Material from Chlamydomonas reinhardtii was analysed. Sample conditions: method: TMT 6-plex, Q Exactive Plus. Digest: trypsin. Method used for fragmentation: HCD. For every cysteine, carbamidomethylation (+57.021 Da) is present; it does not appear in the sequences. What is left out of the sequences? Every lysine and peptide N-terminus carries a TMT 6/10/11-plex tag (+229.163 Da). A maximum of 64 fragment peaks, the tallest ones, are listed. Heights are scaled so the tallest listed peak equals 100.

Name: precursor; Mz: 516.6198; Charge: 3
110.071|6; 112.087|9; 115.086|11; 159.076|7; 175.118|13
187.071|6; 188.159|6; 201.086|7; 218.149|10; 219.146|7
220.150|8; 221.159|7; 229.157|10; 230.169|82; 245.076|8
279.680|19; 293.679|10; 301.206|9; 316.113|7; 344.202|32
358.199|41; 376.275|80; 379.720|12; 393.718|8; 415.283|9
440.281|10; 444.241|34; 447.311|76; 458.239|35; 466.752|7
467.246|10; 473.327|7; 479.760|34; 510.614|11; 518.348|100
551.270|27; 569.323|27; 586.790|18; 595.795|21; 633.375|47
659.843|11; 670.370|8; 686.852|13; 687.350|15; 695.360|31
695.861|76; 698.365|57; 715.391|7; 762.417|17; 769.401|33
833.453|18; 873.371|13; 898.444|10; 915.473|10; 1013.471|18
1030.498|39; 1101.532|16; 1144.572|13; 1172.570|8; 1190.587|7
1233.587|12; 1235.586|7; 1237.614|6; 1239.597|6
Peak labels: 112.087 is imm. R-NH3 | 159.076 is int. DA-CO | 187.071 is int. DA | 201.086 is int. EA | 220.150 is b2-H2O(2+) | 229.157 is b2(2+) | 230.169 is whole tag | 245.076 is int. ED | 293.679 is b3(2+) | 301.206 is b1 | 316.113 is int. AED | 358.199 is b4(2+) | 376.275 is y1 | 393.718 is b5(2+) | 440.281 is b2-NH3 | 447.311 is y2 | 458.239 is b6(2+) | 510.614 is precursor-H2O(3+) | 518.348 is y3 | 551.270 is b8(2+) | 569.323 is b3-NH3 | 586.790 is b9(2+) | 633.375 is y4 | 698.365 is b4-NH3 | 715.391 is b4 | 762.417 is y5 | 769.401 is b5-NH3 | 833.453 is y6 | 898.444 is b6-NH3 | 915.473 is b6 | 1013.471 is b7-NH3 | 1030.498 is b7 | 1101.532 is b8 | 1144.572 is a9 | 1172.570 is b9
Peptide: AREEAEDAAK
Conf.: 0.99
Elemental formula: C59[13C]8H112N16[15N]2O23
Mass error: +1.2 ppm
Explained intensity: 66%
Backbone bonds with an ion: 9 of 9
From protein: Meiosis-specific nuclear structural protein 1 (CHLRE_17g737100v5, A0A2K3CRG7)
Location: 435-444
Protein's organism: Chlamydomonas reinhardtii
Measured neutral mass: 1546.838 Da